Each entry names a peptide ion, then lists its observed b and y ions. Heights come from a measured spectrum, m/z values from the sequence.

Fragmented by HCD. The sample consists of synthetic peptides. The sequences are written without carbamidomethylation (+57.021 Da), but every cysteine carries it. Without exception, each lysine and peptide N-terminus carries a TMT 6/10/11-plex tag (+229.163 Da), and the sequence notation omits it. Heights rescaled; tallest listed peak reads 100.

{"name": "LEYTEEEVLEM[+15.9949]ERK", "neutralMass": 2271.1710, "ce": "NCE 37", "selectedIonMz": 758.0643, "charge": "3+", "peakList": [[1896.910,5.0,"b(13)"],[1464.731,9.0,"b(10)"],[1407.735,2.0,"y(9)"],[1335.688,17.0,"b(9)"],[1222.604,42.0,"b(8)"],[1123.536,100.0,"b(7)"],[994.493,65.0,"b(6)"],[965.469,6.0,"y(13) 2+"],[948.959,3.0,"b(13) 2+"],[937.497,2.0,"y(5)"],[900.948,6.0,"y(12) 2+"],[865.450,65.0,"b(5)"],[819.416,2.0,"y(11) 2+"],[808.455,2.0,"y(4)"],[736.408,94.0,"b(4)"],[704.371,4.0,"y(9) 2+"],[661.419,7.0,"y(3)"],[639.850,5.0,"y(8) 2+"],[635.360,44.0,"b(3)"],[575.329,6.0,"y(7) 2+"],[532.377,11.0,"y(2)"],[525.794,1.0,"y(6) 2+"],[472.297,87.0,"b(2)"],[469.252,1.0,"y(5) 2+"],[404.731,11.0,"y(4) 2+"],[376.276,63.0,"y(1)"],[343.254,59.0,"b(1)"],[331.213,27.0,"y(3) 2+"],[266.692,41.0,"y(2) 2+"]]}

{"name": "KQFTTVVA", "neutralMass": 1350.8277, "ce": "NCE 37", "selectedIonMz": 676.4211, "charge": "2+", "peakList": [[1163.719,1.0,"b(6)"],[1064.651,3.0,"b(5)"],[963.603,2.0,"b(4)"],[862.555,1.0,"b(3)"],[715.487,1.0,"b(2)"],[631.897,17.0,"b(7) 2+"],[587.428,3.0,"b(1)"],[582.363,56.0,"b(6) 2+"],[532.829,100.0,"b(5) 2+"],[482.305,28.0,"b(4) 2+"],[189.123,5.0,"y(2)"]]}

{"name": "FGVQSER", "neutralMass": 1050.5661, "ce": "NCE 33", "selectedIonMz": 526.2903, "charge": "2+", "peakList": [[877.462,45.0,"b(6)"],[748.419,22.0,"b(5)"],[675.342,32.0,"y(6)"],[661.387,44.0,"b(4)"],[618.321,5.0,"y(5)"],[533.328,53.0,"b(3)"],[519.252,9.0,"y(4)"],[434.260,16.0,"b(2)"],[391.194,4.0,"y(3)"],[377.239,20.0,"b(1)"],[304.162,7.0,"y(2)"],[175.119,100.0,"y(1)"]]}

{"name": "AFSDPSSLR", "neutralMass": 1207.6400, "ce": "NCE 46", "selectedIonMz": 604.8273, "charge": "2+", "peakList": [[921.452,2.0,"b(7)"],[834.419,4.0,"b(6)"],[747.387,2.0,"b(5)"],[650.335,56.0,"b(4)"],[559.320,100.0,"y(5)"],[535.308,9.0,"b(3)"],[448.276,13.0,"b(2)"],[375.235,3.0,"y(3)"],[301.207,19.0,"b(1)"],[288.203,3.0,"y(2)"],[175.119,47.0,"y(1)"]]}

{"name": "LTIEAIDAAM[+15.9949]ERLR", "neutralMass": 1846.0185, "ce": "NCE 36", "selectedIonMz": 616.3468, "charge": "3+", "peakList": [[1127.651,2.3,"b(9)"],[1056.614,6.8,"b(8)"],[985.577,54.5,"b(7)"],[870.550,13.6,"b(6)"],[862.456,2.3,"y(7)"],[836.961,4.5,"b(13) 2+"],[780.419,9.1,"b(12) 2+"],[757.466,100.0,"b(5)"],[752.893,6.8,"y(13) 2+"],[720.382,2.3,"y(5)"],[702.369,2.3,"y(12) 2+"],[686.429,93.2,"b(4)"],[581.306,13.6,"y(10) 2+"],[573.347,6.8,"y(4)"],[557.386,43.2,"b(3)"],[444.302,36.4,"b(2)"],[431.732,93.2,"y(7) 2+"],[396.213,4.5,"y(6) 2+"],[343.254,34.1,"b(1)"],[288.203,13.6,"y(2)"],[287.177,18.2,"y(4) 2+"],[222.656,52.3,"y(3) 2+"],[175.119,68.2,"y(1)"]]}

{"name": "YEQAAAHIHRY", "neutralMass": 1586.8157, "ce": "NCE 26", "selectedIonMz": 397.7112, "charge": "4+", "peakList": [[867.458,3.0,"y(7)"],[796.421,7.0,"y(6)"],[725.384,18.0,"y(5)"],[721.372,4.0,"b(4)"],[650.335,29.0,"b(3)"],[598.302,1.0,"y(10) 2+"],[588.325,65.0,"y(4)"],[533.781,3.0,"y(9) 2+"],[522.276,73.0,"b(2)"],[475.241,57.0,"y(3)"],[469.751,70.0,"y(8) 2+"],[434.233,73.0,"y(7) 2+"],[398.714,41.0,"y(6) 2+"],[393.234,100.0,"b(1)"],[363.196,52.0,"y(5) 2+"],[338.182,10.0,"y(2)"],[294.666,2.0,"y(4) 2+"],[289.824,3.0,"y(7) 3+"]]}

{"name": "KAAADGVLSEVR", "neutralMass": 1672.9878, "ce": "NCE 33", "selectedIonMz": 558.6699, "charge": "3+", "peakList": [[1087.574,3.0,"y(11)"],[1071.656,2.0,"b(7)"],[1016.537,3.0,"y(10)"],[972.588,1.0,"b(6)"],[945.500,4.0,"y(9)"],[915.566,1.0,"b(5)"],[874.463,4.0,"y(8)"],[759.436,58.0,"y(7)"],[750.445,5.0,"b(11) 2+"],[702.414,2.0,"y(6)"],[700.911,30.0,"b(10) 2+"],[636.390,15.0,"b(9) 2+"],[603.346,7.0,"y(5)"],[592.874,28.0,"b(8) 2+"],[587.428,1.0,"b(1)"],[536.332,55.0,"b(7) 2+"],[490.262,6.0,"y(4)"],[486.798,27.0,"b(6) 2+"],[458.287,86.0,"b(5) 2+"],[403.230,2.0,"y(3)"],[400.773,12.0,"b(4) 2+"],[365.255,25.0,"b(3) 2+"],[329.736,12.0,"b(2) 2+"],[294.218,13.0,"b(1) 2+"],[274.187,100.0,"y(2)"],[175.119,36.0,"y(1)"]]}

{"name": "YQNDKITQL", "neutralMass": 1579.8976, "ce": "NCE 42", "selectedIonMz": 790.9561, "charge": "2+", "peakList": [[1188.679,3.0,"y(8)"],[1107.620,3.0,"b(5)"],[1060.620,5.0,"y(7)"],[946.577,5.0,"y(6)"],[831.550,19.0,"y(5)"],[750.362,100.0,"b(4)"],[725.409,5.0,"b(8) 2+"],[661.379,11.0,"b(7) 2+"],[635.335,18.0,"b(3)"],[610.856,15.0,"b(6) 2+"],[554.314,47.0,"b(5) 2+"],[521.292,35.0,"b(2)"],[474.292,1.0,"y(4)"],[393.234,67.0,"b(1)"],[361.208,2.0,"y(3)"],[260.160,3.0,"y(2)"],[132.102,2.0,"y(1)"]]}

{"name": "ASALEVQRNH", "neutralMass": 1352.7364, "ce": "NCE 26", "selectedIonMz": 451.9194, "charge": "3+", "peakList": [[800.472,6.0,"b(6)"],[782.390,27.0,"y(6)"],[701.403,83.0,"b(5)"],[653.348,45.0,"y(5)"],[599.841,93.0,"b(9) 2+"],[572.361,74.0,"b(4)"],[554.279,71.0,"y(4)"],[542.819,18.0,"b(8) 2+"],[459.276,100.0,"b(3)"],[448.241,6.0,"y(7) 2+"],[426.221,21.0,"y(3)"],[391.699,17.0,"y(6) 2+"],[388.239,7.0,"b(2)"],[327.178,40.0,"y(5) 2+"],[301.207,2.0,"b(1)"],[277.643,12.0,"y(4) 2+"],[270.120,6.0,"y(2)"],[213.614,2.0,"y(3) 2+"],[156.077,41.0,"y(1)"]]}